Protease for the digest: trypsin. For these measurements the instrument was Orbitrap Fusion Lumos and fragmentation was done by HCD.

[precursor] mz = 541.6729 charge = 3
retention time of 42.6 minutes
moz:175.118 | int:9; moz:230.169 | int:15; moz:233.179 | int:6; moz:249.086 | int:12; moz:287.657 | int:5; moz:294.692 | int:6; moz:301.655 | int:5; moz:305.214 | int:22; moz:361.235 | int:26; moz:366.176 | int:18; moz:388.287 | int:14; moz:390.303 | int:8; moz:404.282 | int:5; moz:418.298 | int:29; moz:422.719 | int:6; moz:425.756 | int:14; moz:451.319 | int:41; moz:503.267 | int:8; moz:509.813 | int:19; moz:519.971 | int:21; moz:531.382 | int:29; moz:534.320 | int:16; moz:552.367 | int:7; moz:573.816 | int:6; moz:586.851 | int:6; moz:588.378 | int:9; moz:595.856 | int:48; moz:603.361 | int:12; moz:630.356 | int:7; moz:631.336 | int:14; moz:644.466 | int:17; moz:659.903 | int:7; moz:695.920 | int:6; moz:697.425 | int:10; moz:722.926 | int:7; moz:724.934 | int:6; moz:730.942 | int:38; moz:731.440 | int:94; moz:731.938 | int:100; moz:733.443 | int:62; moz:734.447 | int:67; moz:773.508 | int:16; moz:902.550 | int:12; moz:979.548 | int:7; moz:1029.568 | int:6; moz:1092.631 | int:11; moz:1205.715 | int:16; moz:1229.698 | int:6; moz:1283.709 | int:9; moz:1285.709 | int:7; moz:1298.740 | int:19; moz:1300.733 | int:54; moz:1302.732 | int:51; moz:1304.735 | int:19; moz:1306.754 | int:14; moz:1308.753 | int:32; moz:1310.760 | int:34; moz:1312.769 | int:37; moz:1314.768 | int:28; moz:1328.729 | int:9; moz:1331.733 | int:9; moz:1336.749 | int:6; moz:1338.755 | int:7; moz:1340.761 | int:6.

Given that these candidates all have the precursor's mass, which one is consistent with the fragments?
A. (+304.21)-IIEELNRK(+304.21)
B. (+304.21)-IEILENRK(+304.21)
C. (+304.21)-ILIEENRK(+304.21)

Option C, (+304.21)-ILIEENRK(+304.21).

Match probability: 0.99
Ions assigned:
tag ion: 305.214
y3 2+: 361.235
a1: 390.303
b1: 418.298
y4 2+: 425.756
y1: 451.319
b2: 531.382
b7 2+: 586.851
y7 2+: 603.361
b3: 644.466
b4: 773.508
b5: 902.550
y5: 979.548
y6: 1092.631
y7: 1205.715